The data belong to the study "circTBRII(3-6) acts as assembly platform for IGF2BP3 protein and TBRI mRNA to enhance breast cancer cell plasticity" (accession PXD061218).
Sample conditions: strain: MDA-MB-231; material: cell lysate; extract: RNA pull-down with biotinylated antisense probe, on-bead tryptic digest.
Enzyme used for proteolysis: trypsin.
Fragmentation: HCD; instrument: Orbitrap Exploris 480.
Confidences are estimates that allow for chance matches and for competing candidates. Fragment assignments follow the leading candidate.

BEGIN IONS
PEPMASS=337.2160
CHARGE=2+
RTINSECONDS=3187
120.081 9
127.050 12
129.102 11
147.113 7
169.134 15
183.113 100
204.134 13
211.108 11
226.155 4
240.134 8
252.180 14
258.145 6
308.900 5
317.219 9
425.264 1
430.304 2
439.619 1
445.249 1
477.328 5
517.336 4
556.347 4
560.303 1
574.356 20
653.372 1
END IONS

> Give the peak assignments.
y1: 147.113
y2: 204.134
y3: 317.219
y4: 430.304
y5: 517.336
y6: 574.356
y6-H2O: 556.347
a2: 129.102
GSI-H2O internal: 240.134
GSI internal: 258.145

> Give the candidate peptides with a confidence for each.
{"VGSIIGK": "99%"}

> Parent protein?
Poly(rC)-binding protein 1 (PCBP1, Q15365), residues 25 to 31 (not unique: other genes encoding it, 3).

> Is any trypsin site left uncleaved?
Missed sites: 0.